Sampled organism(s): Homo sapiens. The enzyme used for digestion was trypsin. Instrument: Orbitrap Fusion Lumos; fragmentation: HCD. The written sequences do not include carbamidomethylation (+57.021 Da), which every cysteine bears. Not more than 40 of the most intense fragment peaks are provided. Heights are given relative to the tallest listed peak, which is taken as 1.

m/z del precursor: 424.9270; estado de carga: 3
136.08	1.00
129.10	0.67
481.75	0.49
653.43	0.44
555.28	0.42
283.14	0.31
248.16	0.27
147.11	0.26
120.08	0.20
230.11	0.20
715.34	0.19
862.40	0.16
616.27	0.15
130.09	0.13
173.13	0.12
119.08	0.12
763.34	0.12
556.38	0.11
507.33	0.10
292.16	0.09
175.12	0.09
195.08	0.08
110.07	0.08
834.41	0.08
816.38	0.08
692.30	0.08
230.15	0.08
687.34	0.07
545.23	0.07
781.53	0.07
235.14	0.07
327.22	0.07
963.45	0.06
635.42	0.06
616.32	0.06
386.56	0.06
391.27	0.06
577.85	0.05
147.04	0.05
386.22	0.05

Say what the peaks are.
y1 (147.11), y5 (556.38), y6 (653.43), y6^2 (327.22), y7 (781.53), y7^2 (391.27), b2 (230.11), y1-H2O (129.10), y1-NH3 (130.09), y10-NH3^2 (577.85), internal-PPALK (507.33), immonium Y (136.08)

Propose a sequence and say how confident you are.
TQVYKPPALKK
Certainty: high

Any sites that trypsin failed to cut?
Total missed: 1 (after K10).

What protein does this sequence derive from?
Zinc finger C2HC domain-containing protein 1A (ZC2HC1A, Q96GY0), residues 166 to 176.

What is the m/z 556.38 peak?
It is y5 at m/z 556.38: the last 5 residues (PALKK), charge 1+.